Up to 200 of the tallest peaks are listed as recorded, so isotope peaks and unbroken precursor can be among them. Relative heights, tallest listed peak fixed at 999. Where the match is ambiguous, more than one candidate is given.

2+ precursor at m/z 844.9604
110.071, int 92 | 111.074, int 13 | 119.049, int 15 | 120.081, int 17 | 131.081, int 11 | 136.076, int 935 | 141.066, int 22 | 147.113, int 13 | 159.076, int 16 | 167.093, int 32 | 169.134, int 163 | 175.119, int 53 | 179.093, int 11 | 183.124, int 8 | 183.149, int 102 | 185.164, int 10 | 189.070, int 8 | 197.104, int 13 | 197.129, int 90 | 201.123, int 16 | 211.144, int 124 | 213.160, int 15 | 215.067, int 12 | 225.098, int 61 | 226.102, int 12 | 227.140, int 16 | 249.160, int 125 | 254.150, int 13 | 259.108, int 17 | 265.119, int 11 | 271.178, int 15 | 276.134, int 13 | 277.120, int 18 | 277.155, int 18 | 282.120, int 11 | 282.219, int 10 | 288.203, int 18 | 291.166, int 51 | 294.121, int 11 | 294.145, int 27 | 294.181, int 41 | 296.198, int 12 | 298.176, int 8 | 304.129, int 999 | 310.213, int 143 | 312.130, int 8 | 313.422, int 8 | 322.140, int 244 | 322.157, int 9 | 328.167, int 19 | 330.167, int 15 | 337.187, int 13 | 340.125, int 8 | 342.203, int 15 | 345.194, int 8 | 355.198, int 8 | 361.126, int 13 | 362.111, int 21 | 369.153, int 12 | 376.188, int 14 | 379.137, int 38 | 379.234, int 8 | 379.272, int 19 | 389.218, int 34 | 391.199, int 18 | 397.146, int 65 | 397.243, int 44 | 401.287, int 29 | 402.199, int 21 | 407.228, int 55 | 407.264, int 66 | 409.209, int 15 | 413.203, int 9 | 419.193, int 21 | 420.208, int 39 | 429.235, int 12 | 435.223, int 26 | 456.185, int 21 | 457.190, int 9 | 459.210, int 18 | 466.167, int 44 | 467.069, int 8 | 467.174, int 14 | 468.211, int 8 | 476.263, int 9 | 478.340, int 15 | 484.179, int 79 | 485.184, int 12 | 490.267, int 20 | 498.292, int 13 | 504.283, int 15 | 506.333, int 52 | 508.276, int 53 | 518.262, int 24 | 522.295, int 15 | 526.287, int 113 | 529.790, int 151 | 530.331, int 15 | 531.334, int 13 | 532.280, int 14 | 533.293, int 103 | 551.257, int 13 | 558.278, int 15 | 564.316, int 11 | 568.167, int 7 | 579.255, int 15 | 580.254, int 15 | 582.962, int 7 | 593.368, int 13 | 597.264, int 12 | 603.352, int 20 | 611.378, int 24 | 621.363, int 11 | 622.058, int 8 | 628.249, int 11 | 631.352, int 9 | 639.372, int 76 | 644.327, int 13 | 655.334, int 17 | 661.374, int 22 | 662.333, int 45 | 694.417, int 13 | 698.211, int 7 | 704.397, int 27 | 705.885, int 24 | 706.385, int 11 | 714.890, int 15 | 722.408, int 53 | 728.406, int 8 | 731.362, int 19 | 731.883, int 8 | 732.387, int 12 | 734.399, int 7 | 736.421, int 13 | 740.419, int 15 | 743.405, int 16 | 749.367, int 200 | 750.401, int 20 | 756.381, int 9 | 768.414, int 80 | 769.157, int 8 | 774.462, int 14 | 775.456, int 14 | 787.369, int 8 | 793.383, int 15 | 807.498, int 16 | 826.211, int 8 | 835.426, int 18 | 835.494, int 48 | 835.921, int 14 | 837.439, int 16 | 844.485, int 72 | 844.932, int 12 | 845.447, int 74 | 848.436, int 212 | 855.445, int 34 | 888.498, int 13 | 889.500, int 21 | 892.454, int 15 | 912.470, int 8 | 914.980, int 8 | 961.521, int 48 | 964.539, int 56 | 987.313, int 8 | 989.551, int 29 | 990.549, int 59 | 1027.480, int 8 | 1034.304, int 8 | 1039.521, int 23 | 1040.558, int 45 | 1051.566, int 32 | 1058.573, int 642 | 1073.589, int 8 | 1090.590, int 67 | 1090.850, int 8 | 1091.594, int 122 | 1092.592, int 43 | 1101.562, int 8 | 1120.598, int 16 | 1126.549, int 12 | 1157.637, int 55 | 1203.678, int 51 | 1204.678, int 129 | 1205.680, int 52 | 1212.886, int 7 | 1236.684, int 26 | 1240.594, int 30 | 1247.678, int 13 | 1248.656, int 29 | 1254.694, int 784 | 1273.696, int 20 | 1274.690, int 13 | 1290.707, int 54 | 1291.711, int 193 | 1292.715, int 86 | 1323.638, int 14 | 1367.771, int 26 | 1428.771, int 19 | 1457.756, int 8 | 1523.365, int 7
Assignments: 131.081 a2, 136.076 Imm-Y, 141.066 b2-H2O, 147.113 y1, 159.076 b2, 169.134 PV-CO internal, 183.149 IP-CO internal, 185.164 IV-CO internal, 197.129 PV internal, 211.144 IP internal, 213.160 IV internal, 249.160 YI-CO internal, 265.119 TY internal, 277.155 YI internal, 291.166 y3, 294.145 a3, 294.181 PVP internal, 304.129 b3-H2O, 310.213 IPV internal, 322.140 b3, 330.167 SEL internal, 397.243 PIVS internal, 402.199 y4-H2O, 407.228 a4, 407.264 IPVP internal, 420.208 y4, 429.235 IVSE internal, 435.223 b4, 459.210 SELQ(deam) internal, 504.283 a5, 506.333 PVPIV internal, 526.287 PIVSE internal, 529.790 y10^2, 532.280 b5, 533.293 y5, 593.368 PVPIVS internal, 639.372 PIVSEL internal, 644.327 y6-H2O, 662.333 y6, 731.362 y7-H2O, 749.367 y7, 848.436 y8, 961.521 y9, 1040.558 y10-H2O, 1058.573 y10, 1157.637 y11, 1236.684 y12-H2O, 1254.694 y12, 1367.771 y13
Proposed sequence: GTYIPVPIVSELQ(deam)SGK
Assignment confidence: 0.99
Modifications: deamidation on Q13 | Calculated monoisotopic mass: 1687.9033 Da | Mass error: +1.8 ppm | Bond coverage: 13 of 15 | Source protein: Coagulation factor XIII A chain (F13A1, P00488) | Taxon: Homo sapiens | Order not fixed by the main ion series: G1-T2, S14-G15

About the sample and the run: organism=Homo sapiens. Sample conditions: clinical group: histologically normal; time: fetal; material: placenta; extract: basic reversed-phase peptide fractionation; method: basic reversed-phase fractionation, LTQ Orbitrap Elite; fraction: 14. The proteins were cleaved with trypsin. MS/MS fragmentation: HCD.